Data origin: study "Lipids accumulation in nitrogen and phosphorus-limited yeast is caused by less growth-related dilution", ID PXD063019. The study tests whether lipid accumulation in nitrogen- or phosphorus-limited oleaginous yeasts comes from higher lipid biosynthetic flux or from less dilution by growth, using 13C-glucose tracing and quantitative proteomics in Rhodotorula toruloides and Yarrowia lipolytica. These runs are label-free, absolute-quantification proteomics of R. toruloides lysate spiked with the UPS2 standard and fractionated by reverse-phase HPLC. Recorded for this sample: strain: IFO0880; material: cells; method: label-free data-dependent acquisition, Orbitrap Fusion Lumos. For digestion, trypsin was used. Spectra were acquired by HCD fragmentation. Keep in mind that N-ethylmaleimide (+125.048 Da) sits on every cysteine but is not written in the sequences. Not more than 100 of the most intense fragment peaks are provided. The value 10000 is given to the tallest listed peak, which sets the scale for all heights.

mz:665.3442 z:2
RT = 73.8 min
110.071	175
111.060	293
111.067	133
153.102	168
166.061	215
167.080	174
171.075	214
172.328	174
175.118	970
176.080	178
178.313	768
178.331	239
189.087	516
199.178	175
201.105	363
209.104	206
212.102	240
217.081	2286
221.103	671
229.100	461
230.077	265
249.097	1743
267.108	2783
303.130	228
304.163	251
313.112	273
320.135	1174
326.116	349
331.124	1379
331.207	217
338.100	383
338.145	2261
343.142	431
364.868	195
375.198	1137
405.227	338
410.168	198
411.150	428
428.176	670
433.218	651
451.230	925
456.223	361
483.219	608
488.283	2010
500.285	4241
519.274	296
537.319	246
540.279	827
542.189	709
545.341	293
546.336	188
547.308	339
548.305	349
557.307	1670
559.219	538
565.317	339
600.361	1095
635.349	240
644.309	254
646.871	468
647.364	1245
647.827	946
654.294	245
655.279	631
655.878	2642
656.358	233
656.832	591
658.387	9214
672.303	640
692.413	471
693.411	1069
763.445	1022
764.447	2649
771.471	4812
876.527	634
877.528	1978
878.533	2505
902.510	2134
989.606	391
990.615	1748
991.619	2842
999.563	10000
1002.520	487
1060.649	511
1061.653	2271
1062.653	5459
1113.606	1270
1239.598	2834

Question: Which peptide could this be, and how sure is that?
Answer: TDNPMLGILAER, probability 0.99

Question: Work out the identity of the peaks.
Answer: 175.118 [y1+], 189.087 [a2+], 201.105 [internal-PM-CO], 212.102 [internal-NP], 217.081 [b2+], 229.100 [internal-PM], 230.077 [internal-DN], 303.130 [a3+], 304.163 [y2+], 313.112 [b3-H2O+], 331.124 [b3+], 343.142 [internal-NPM], 375.198 [y3+], 410.168 [b4-H2O+], 411.150 [b4-NH3+], 428.176 [b4+], 456.223 [internal-NPML], 488.283 [y4+], 500.285 [y9++], 542.189 [b5-NH3+], 548.305 [y10-H2O++], 557.307 [y10++], 559.219 [b5+], 644.309 [a6+], 654.294 [b6-H2O+], 655.279 [b6-NH3+], 656.832 [precursor-NH3++], 658.387 [y6+], 672.303 [b6+], 771.471 [y7+], 902.510 [y8+], 999.563 [y9+], 1113.606 [y10+]

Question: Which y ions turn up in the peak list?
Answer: y1, y2, y3, y4, y6, y7, y8, y9 and y10.

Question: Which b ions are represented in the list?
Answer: b2, b3, b4, b5 and b6.

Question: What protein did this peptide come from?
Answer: Uncharacterized protein (FGENESH: predicted gene_7.100, A0A0K3CDQ8, Rhodotorula toruloides), residues 83 to 94 (other genes whose proteins hold it: 1).

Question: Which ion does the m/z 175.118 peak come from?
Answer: The signal at m/z 175.118 corresponds to y1+, namely the last residue (R), charge 1+.